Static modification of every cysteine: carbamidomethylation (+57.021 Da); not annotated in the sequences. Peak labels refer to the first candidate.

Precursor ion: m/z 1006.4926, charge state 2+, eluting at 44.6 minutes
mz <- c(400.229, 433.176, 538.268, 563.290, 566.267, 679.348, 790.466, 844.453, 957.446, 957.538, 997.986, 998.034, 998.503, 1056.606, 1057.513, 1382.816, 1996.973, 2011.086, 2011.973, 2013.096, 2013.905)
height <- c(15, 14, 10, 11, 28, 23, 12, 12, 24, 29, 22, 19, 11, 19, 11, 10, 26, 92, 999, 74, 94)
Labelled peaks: {"566.267": "b6", "679.348": "b7", "957.446": "b9", "997.986": "parent-NH3 2+", "2011.973": "parent"}
Candidate peptides: {"HGNTGVLDYVFEQYLEK": "60%", "another sequence or form": "40%"}

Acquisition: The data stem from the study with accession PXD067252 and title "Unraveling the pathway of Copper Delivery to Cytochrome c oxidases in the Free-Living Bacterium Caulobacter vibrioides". Origin (species): Caulobacter vibrioides NA1000. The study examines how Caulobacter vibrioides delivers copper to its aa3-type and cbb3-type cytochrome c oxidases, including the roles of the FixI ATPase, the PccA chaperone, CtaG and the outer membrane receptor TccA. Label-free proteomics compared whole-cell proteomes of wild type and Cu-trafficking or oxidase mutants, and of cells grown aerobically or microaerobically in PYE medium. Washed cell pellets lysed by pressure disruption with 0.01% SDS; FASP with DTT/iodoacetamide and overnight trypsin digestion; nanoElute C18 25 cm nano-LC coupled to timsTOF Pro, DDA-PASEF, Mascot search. Conditions of this sample: strain: NA1000; material: whole cells. Digest: trypsin. Acquisition instrument: timsTOF Pro.